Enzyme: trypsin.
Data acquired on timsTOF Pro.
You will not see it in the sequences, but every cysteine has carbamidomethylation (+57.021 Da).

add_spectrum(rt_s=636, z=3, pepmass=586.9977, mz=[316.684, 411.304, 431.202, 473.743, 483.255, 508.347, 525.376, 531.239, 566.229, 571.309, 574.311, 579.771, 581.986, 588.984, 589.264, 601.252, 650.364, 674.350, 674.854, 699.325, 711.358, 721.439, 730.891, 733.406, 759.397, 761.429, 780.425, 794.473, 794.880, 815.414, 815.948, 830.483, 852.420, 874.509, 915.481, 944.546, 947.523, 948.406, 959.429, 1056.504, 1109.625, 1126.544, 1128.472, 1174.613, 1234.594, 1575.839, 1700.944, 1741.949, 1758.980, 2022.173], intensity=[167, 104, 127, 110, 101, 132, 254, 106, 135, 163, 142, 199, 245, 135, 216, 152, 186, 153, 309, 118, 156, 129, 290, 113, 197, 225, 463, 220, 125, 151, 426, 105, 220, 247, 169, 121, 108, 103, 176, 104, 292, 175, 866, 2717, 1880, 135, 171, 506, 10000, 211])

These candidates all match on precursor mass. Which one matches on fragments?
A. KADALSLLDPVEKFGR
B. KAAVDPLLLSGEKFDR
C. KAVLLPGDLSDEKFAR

C. How many b and y ions match? 2 for A, 2 for B and 11 for C.

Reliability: confident, 99%
Marked peaks:
y_5-H2O^2: 316.684
y_8^2: 483.255
b_5-NH3: 508.347
b_5: 525.376
y_5: 650.364
y_12^2: 674.350
y_13^2: 730.891
y_14^2: 780.425
b_8: 794.473
y_15^2: 815.948
y_7: 852.420
b_11: 1109.625
y_11: 1234.594
prec: 1758.980